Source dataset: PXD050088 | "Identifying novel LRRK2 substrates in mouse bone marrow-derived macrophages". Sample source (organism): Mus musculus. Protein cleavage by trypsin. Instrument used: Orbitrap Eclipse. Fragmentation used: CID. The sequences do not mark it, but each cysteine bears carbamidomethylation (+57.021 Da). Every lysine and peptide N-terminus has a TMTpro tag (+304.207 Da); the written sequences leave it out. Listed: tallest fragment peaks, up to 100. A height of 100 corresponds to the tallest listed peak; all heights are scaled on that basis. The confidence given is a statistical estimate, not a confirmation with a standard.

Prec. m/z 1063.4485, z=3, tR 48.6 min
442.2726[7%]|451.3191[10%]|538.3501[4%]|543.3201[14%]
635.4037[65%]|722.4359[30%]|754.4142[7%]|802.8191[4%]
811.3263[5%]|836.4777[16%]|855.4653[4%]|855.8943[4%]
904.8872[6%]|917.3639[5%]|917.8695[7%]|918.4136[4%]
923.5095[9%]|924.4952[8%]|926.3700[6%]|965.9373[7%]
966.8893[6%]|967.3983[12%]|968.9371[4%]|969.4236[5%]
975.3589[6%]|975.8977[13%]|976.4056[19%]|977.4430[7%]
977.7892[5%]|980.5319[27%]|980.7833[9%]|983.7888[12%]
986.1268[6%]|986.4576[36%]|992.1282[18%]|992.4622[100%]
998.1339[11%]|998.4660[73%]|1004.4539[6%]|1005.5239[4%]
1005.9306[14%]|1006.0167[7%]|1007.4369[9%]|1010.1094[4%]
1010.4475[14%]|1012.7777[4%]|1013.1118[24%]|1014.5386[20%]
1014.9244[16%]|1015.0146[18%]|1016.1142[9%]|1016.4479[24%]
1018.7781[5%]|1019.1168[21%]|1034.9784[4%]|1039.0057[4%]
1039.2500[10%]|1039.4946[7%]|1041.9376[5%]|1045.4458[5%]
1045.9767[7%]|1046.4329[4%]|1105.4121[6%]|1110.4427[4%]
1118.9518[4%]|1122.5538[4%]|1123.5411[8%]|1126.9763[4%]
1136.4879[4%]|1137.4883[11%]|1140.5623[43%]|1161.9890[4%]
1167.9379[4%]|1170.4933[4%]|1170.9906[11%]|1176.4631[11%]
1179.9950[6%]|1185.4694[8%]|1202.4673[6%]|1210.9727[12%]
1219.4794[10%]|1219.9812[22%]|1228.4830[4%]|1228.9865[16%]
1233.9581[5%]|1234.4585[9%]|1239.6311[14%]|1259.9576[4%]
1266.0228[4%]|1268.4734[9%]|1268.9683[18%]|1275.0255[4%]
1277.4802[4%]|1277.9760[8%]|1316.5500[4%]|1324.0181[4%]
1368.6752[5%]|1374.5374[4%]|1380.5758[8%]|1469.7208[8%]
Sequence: HTPNTS[+79.9663]DNEGS[+79.9663]DTEVCGSNSPSK (strong); alternatively HTPNT[+79.9663]SDNEGS[+79.9663]DTEVCGSNSPSK (very weak)
Bonds covered: 17 of 22 | Neutral mass: 3187.324 Da | Residues the ladder does not order: P3-N4, S6-D7, N8-E9, G10-D12
Fragment annotation, assuming the first:
* 451.3191 = y1
* 538.3501 = y2
* 635.4037 = y3
* 722.4359 = y4
* 836.4777 = y5
* 923.5095 = y6
* 980.5319 = y7
* 1140.5623 = y8
* 1239.6311 = y9
* 1368.6752 = y10
* 1469.7208 = y11
* 904.8872 = y14 2+
* 442.2726 = b1
* 543.3201 = b2
* 754.4142 = b4
* 855.4653 = b5
* 1137.4883 = b7
* 1380.5758 = b9
* 975.3589 = b14 2+
* 1233.9581 = b19 2+
* 1277.4802 = b20 2+
* 1122.5538 = y8-H2O
* 1123.5411 = y8-NH3
* 855.8943 = y14-H3PO4 2+
* 977.4430 = y16-H3PO4 2+
* 1004.4539 = b6-H2O
* 811.3263 = b12-H3PO4 2+
* 926.3700 = b14-H3PO4 2+
* 975.8977 = b15-H3PO4 2+
* 1167.9379 = b18-H2O 2+
* 1228.4830 = b20-H3PO4 2+
* 1268.4734 = b20-H2O 2+
* 1268.9683 = b20-NH3 2+
* 976.4056 = b15-H3PO4 2+ isotope
* 1234.4585 = b19 2+ isotope
* 1277.9760 = b20 2+ isotope